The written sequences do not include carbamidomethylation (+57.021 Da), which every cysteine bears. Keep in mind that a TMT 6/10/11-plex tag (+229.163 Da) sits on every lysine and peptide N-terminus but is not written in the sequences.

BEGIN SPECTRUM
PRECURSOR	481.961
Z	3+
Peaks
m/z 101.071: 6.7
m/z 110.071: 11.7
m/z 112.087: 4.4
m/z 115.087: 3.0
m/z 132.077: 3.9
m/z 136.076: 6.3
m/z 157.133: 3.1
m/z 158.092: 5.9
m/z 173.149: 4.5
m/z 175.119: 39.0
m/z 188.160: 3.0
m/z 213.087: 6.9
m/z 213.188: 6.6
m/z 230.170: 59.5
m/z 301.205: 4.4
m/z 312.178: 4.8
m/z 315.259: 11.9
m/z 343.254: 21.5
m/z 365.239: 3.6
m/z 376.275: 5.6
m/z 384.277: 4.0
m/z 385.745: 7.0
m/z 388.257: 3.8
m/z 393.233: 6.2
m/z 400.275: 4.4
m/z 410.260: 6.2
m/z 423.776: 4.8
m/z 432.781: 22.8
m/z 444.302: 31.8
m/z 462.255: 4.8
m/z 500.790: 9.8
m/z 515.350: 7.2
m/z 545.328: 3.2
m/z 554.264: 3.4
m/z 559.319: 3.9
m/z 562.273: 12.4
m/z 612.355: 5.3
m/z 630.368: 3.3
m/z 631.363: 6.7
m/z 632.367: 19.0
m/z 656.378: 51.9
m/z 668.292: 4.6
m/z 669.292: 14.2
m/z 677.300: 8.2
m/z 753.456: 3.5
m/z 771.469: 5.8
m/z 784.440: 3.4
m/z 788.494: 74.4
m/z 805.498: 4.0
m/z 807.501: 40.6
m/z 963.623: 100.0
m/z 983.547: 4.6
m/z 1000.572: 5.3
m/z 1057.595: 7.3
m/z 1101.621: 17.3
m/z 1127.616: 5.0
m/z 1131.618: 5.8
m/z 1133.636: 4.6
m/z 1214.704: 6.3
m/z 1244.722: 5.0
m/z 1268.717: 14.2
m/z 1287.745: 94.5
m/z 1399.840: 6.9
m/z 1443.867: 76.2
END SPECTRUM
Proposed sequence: ITPDQQKR
Probability: 99%
Close rivals: -
Mods: only the fixed ones; Backbone bonds with an ion: 5 of 7; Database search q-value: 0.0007; Source protein: Ras-related protein Rab-8A (RAB8A, P61006); Position in protein: 191-198; Taxon: Homo sapiens; Observed mass: 1442.861 Da; Residues whose order the peaks leave open: P3-D4, Q6-K7
Peak identities:
ion	m/z
Q immonium	101.071
R-NH3 immonium	112.087
y1-NH3	158.092
y1	175.119
whole tag	230.170
a1	315.259
b1	343.254
b2	444.302
y6^2	500.790
y2-NH3	515.350
b4	656.378
y4-NH3	771.469
b5	784.440
y4	788.494
y6-NH3	983.547
y6	1000.572
y7	1101.621
precursor	1443.867

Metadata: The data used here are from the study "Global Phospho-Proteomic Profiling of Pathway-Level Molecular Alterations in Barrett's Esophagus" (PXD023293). Derived from Homo sapiens. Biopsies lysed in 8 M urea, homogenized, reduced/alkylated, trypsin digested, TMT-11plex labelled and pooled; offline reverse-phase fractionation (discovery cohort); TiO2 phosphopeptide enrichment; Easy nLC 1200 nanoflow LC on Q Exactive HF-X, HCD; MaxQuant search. Recorded for this sample: material: esophageal biopsy; multiplexed: Barrett's esophagus, paired adjacent normal and non-Barrett's control biopsies. Enzyme: trypsin. Data acquired on Q Exactive HF-X. Fragment m/z values are singly charged equivalents where a charge could be assigned, and as recorded otherwise.